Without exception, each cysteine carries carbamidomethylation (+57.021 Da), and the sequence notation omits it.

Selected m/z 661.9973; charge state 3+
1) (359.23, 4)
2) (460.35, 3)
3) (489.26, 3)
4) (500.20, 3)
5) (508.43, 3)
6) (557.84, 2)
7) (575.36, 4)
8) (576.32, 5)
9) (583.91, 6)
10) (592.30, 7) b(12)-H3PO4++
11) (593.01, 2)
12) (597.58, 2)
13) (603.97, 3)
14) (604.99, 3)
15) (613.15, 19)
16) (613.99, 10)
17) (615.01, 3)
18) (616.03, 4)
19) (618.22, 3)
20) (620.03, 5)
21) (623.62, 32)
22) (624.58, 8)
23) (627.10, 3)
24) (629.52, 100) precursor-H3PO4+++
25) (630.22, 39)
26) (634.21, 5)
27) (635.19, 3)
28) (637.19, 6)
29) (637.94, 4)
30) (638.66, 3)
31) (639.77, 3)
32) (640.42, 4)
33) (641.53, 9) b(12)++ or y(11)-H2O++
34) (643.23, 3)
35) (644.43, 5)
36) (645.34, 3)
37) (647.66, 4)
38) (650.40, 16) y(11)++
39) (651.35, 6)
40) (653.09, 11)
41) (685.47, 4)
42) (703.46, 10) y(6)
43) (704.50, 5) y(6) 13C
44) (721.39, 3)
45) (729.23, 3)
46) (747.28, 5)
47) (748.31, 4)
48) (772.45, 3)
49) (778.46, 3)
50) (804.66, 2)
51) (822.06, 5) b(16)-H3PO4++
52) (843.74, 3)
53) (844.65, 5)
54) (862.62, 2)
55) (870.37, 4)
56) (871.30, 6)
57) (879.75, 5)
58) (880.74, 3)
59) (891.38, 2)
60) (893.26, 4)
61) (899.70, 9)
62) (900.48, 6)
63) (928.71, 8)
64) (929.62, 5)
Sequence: KATEIAASKDVS[Phospho]PSQFPK [98%]
Monoisotopic mass: 1982.9714 Da
Mass error: -0.7 ppm
Matched intensity: 33%
Organism: Mus musculus
Precursor neutral mass: 1982.970 Da
Order taken from the database: K1-A7, S8-S12, P13-K18

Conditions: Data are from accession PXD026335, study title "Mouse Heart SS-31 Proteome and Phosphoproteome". Taxonomy: Mus musculus. Experimental condition: material: heart; extract: phosphopeptide enrichment (Fe-IMAC); method: LTQ Orbitrap Velos, CID ion trap MS/MS. Protein digestion was performed with trypsin. Frag. method: CID. Fragments were measured at unit resolution, so match them within 0.5 m/z.